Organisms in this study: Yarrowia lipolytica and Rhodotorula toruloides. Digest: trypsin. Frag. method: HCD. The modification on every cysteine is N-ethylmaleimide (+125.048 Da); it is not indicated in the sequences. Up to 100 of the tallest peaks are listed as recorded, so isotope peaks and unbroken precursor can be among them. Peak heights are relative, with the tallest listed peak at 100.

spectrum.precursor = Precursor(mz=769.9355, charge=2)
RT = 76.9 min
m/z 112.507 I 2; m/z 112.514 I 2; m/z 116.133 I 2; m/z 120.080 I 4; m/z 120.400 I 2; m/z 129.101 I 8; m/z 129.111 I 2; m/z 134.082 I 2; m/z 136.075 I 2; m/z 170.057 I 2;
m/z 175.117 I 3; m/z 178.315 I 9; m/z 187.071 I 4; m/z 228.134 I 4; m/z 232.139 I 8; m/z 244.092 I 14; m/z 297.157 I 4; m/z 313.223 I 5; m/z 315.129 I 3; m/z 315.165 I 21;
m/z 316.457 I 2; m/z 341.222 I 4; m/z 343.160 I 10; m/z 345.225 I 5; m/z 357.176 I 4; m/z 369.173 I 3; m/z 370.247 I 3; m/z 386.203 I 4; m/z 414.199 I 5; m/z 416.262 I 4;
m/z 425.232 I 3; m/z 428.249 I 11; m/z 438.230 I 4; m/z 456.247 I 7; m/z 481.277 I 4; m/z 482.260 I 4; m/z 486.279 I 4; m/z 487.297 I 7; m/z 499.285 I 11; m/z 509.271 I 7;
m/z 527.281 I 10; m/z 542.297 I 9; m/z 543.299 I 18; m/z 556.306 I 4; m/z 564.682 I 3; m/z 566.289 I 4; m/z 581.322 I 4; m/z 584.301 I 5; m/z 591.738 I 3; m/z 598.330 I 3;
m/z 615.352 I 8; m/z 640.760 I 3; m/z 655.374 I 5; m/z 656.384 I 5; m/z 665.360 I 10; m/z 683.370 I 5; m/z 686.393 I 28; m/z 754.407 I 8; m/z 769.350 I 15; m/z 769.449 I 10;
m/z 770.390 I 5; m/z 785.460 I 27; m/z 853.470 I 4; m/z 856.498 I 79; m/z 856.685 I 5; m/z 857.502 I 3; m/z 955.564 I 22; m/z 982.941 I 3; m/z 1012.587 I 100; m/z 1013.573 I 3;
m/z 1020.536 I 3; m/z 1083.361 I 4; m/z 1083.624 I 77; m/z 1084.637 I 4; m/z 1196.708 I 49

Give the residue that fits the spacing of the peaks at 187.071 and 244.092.
They sit 57.021 apart, and that matches glycine (G) (residue mass 57.021).

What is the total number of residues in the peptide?
Length: 17 residues.

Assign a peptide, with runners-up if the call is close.
* GEGVLAGVAVAQAALGR 0.99

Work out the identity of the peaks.
mz,ion
175.117,y1
187.071,b2
228.134,internal AGV
232.139,y2
244.092,b3
315.165,a4
343.160,b4
345.225,y3
416.262,y4
428.249,a5
438.230,b5-18
456.247,b5
487.297,y5
499.285,a6
509.271,b6-18
527.281,b6
556.306,a7
566.289,b7-18
584.301,b7
598.330,y6-17
615.352,y6
655.374,a8
656.384,a8 isotope
665.360,b8-18
683.370,b8
686.393,y7
754.407,b9
785.460,y8
853.470,b10
856.498,y9
857.502,y9 isotope
955.564,y10
1012.587,y11
1083.624,y12
1196.708,y13